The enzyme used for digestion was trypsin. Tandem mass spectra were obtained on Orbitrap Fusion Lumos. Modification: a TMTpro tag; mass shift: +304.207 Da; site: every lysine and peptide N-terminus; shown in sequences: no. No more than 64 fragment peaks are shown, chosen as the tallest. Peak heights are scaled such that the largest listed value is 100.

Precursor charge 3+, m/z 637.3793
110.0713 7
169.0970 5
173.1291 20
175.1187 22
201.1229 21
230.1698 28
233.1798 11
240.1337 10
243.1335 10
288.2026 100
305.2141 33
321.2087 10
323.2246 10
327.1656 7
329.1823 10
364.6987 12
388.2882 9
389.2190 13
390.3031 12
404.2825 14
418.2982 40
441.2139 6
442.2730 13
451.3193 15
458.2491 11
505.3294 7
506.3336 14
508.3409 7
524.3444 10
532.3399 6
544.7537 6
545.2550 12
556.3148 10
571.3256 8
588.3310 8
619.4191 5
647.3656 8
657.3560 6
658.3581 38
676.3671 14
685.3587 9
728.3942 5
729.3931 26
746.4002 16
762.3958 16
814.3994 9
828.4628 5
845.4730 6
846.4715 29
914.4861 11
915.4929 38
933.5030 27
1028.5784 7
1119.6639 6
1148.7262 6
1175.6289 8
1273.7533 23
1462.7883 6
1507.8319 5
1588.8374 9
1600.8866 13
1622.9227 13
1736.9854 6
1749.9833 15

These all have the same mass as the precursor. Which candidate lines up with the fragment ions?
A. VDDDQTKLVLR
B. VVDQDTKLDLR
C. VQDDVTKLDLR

C, i.e. VQDDVTKLDLR. b and y ions that find a matching peak: 4 for A, 4 for B and 8 for C.

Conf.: almost certain
Ions assigned: 288.2026 is y2 | 305.2141 is whole tag | 175.1187 is y1 | 762.3958 is b4 | 404.2825 is b1 | 1622.9227 is b9 | 647.3656 is b3 | 1148.7262 is y7 | 532.3399 is b2